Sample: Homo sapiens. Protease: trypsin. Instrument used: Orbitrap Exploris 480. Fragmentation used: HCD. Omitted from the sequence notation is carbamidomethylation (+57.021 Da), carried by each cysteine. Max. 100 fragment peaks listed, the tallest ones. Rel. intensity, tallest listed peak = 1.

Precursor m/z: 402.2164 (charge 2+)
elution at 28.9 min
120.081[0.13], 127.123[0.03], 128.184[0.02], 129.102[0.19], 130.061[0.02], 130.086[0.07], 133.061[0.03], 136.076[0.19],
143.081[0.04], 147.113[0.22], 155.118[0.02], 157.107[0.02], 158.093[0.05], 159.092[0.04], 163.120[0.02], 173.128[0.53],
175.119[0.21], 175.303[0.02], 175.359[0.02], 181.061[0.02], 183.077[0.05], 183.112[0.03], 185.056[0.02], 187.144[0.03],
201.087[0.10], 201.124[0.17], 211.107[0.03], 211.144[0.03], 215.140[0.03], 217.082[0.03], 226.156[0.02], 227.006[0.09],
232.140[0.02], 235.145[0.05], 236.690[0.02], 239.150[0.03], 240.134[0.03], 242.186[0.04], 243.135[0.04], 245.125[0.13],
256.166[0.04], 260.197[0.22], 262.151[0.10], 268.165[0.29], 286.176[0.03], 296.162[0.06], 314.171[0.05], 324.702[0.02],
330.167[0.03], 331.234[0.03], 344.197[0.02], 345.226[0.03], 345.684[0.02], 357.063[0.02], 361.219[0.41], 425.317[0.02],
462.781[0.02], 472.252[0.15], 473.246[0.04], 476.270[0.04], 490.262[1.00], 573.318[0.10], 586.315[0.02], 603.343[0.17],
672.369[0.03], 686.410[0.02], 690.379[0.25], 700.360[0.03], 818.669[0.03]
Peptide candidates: {"(ac)-ASLEVSR": "99%"}
Molecular formula: C33H58N10O13
Calculated mass: 802.4185 Da
Backbone bonds with an ion: 6 of 6
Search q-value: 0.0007
Measured neutral mass: 802.418 Da
Stretches of unproven order: none
Marked peaks: y4 490.262, internal SL-CO 173.128, y3 361.219, y6 690.379, y1 175.119, y5 603.343, internal SL 201.124, y4-H2O 472.252, y2-NH3 245.125, y2 262.151, b2 201.087, b3-H2O 296.162, b2-H2O 183.077, y1-NH3 158.093, b3 314.171, internal LE 243.135, y6-H2O 672.369, internal SL-H2O 183.112, internal SLE 330.167, internal LE-CO 215.140, a3 286.176, y5-NH3 586.315, y1-H2O 157.107, y3-NH3 344.197